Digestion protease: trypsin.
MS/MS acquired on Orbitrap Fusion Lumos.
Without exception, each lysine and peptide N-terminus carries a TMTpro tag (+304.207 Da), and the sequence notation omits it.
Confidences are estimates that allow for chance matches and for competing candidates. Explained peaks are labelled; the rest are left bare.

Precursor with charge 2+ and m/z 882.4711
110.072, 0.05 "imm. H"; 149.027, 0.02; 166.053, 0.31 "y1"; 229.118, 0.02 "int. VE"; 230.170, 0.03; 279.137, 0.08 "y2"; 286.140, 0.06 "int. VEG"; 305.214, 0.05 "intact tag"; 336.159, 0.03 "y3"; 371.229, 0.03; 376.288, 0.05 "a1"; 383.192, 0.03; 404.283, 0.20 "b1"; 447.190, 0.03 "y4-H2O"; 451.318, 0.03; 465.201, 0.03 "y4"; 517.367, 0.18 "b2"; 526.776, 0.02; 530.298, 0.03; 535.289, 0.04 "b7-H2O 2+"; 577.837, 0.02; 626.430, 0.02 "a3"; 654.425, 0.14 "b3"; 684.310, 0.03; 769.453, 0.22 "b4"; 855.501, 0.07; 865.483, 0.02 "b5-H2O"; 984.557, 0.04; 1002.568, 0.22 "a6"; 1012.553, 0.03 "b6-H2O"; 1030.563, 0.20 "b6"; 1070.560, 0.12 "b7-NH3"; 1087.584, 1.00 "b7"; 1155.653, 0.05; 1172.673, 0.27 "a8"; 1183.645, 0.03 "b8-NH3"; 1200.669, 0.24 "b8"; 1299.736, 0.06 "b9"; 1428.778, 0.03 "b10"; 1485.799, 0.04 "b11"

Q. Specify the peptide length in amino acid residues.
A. 13 residues long.

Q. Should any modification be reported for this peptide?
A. Affirmative: oxidation on M13.

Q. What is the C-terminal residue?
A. M (methionine).

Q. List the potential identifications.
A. VIHDNFGIVEGLM(ox) (almost certain)

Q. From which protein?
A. Glyceraldehyde-3-phosphate dehydrogenase (Gapdh, P16858), residues 161 to 173; it is shared, with other genes numbering 4.

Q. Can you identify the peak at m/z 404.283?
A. m/z 404.283 = b1; the first residue (V), charge 1+.

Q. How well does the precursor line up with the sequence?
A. Calculation gives m/z 882.4697, hence an error of +1.6 ppm.

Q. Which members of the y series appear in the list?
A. y1, y2, y3 and y4.